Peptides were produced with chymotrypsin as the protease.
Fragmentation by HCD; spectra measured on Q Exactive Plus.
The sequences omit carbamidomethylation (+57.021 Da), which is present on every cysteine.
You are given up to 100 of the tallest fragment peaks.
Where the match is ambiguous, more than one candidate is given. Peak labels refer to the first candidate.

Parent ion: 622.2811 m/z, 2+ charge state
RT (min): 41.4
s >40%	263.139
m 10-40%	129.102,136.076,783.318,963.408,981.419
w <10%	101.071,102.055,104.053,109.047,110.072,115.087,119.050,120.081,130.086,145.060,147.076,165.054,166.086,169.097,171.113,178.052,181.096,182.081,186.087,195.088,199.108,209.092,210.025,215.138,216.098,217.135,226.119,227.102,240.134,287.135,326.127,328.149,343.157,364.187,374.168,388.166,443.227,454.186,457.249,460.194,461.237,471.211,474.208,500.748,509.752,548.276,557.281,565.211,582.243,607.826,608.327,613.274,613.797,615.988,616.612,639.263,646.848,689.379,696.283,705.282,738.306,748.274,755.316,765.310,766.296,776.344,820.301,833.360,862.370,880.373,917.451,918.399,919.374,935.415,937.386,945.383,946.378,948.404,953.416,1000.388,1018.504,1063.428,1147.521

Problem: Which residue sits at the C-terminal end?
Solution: F, that is, phenylalanine.

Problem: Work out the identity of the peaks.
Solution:
  166.086 y1+ +F
  263.139 y2+ +P
  364.187 y3+ +T
  461.237 y4+ +P
  548.276 y5+ +S
  195.088 b2+ +GH
  326.127 b3+ +M
  454.186 b4+ +Q
  582.243 b5+ +Q
  639.263 b6+ +G
  696.283 b7+ +G
  783.318 b8+ +S
  880.373 b9+ +P
  981.419 b10+ +T
  443.227 y4-H2O+
  565.211 b5-NH3+
  765.310 b8-H2O+
  766.296 b8-NH3+
  862.370 b9-H2O+
  963.408 b10-H2O+
  613.274 p-H2O++
  145.060 internal GS
  171.113 internal PT-CO
  181.096 internal PT-H2O
  186.087 internal QG
  199.108 internal PT
  388.166 internal MQQ
  101.071 imm Q
  104.053 imm M
  110.072 imm H
  120.081 imm F

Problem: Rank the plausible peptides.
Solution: GHMQQGGSPTPF, probability 99%

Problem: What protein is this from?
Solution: ATP-dependent 6-phosphofructokinase, muscle type (PFKM, P08237), residues 660 to 671.

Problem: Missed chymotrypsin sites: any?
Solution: No site was missed.